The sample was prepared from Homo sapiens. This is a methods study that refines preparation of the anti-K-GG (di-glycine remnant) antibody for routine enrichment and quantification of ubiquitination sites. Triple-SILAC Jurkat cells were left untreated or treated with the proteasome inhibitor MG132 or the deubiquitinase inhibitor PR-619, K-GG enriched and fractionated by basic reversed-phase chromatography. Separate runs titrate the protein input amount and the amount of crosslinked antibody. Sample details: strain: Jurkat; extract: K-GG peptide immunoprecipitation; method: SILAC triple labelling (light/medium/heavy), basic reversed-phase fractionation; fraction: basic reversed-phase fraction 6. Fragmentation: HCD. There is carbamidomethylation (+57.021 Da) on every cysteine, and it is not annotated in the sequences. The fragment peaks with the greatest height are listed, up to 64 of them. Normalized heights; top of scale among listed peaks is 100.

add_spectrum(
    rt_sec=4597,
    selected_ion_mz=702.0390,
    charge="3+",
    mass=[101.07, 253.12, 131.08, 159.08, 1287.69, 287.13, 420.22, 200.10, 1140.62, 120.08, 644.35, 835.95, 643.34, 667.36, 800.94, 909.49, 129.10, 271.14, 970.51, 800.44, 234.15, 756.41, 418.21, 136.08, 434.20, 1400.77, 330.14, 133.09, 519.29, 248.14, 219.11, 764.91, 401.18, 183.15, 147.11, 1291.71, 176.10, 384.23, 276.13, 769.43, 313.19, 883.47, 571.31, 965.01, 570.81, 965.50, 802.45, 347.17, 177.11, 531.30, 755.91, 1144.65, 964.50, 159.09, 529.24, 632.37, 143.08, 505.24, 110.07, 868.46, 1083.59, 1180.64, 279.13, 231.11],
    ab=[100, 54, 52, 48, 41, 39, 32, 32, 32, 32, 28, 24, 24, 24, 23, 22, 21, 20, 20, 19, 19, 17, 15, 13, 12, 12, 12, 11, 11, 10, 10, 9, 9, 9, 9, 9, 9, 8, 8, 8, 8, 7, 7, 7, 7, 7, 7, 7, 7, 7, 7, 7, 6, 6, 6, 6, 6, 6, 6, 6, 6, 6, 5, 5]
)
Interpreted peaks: 147.11 = y(1) | 234.15 = y(2) | 420.22 = y(3) | 519.29 = y(4) | 632.37 = y(5) | 769.43 = y(6) | 883.47 = y(7) | 970.51 = y(8) | 1083.59 = y(9) | 1140.62 = y(10) | 570.81 = y(10) 2+ | 1287.69 = y(11) | 644.35 = y(11) 2+ | 1400.77 = y(12) | 764.91 = y(13) 2+ | 800.44 = y(14) 2+ | 835.95 = y(15) 2+ | 909.49 = y(16) 2+ | 159.08 = b(2) | 287.13 = b(3) | 434.20 = b(4) | 505.24 = b(5) | 964.50 = b(9) | 129.10 = y(1)-H2O | 755.91 = y(13)-H2O 2+ | 756.41 = y(13)-NH3 2+ | 965.01 = y(17)-NH3 2+ | 131.08 = a(2) | 143.08 = int. AA | 200.10 = int. AQ | 219.11 = int. FA | 248.14 = int. QF-CO | 271.14 = int. AAQ | 276.13 = int. QF | 313.19 = int. AQI | 347.17 = int. AQF | 384.23 = int. AAQI | 418.21 = int. AQFA | 101.07 = Q immonium | 110.07 = H immonium | 120.08 = F immonium | 159.09 = W immonium | 571.31 = y(10) 2+ 13C | 800.94 = y(14) 2+ 13C | 965.50 = b(9) 13C
Best candidate: SAQFAAQIFGLSNHLVWSK
Confidence: 99%
PTMs: none; Precursor error: +2.4 ppm; Explained intensity: 79%; Order not fixed by the main ion series: S1-A2